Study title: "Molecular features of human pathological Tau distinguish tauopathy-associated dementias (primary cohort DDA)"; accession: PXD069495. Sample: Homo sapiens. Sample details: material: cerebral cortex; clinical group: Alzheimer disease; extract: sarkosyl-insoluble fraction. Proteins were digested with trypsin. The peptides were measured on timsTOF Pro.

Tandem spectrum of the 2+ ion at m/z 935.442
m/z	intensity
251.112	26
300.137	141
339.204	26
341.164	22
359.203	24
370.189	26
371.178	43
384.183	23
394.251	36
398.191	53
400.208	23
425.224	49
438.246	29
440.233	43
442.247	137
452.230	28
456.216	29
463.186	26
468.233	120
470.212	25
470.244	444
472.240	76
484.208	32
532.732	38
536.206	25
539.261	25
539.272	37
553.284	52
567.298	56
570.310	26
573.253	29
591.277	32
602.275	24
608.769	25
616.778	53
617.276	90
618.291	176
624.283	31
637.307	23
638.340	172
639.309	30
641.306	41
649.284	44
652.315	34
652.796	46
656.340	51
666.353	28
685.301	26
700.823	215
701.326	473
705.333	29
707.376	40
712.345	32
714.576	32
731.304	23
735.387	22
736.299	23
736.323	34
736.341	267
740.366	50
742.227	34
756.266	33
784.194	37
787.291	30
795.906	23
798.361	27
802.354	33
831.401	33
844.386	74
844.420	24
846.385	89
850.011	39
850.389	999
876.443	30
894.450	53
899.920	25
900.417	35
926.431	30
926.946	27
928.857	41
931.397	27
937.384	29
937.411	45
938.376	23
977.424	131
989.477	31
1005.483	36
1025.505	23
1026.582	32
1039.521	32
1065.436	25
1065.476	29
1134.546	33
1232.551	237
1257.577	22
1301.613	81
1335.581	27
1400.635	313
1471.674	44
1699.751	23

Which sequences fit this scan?
* AVPMAPAPASPGSSNDSSAR [very strong, 99%]

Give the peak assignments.
649.284 y6; 736.323 y7; 977.424 y10; 532.732 y11++; 1232.551 y13; 616.778 y13++; 1400.635 y15; 700.823 y15++; 1471.674 y16; 736.341 y16++; 1699.751 y18; 850.389 y18++; 899.920 y19++; 470.244 b5; 567.298 b6; 638.340 b7; 735.387 b8; 1134.546 b13; 452.230 b5-H2O; 442.247 a5; 926.431 prec-H2O++; 300.137 PMA internal; 900.417 y19++ iso1
Probably co-isolated: NAGQVVSPQSAPAC[Propionamide]VENK, 2+, precursor 935.46. Ions: 831.401 y7; 989.477 y9; 1039.521 b11; 1301.613 y12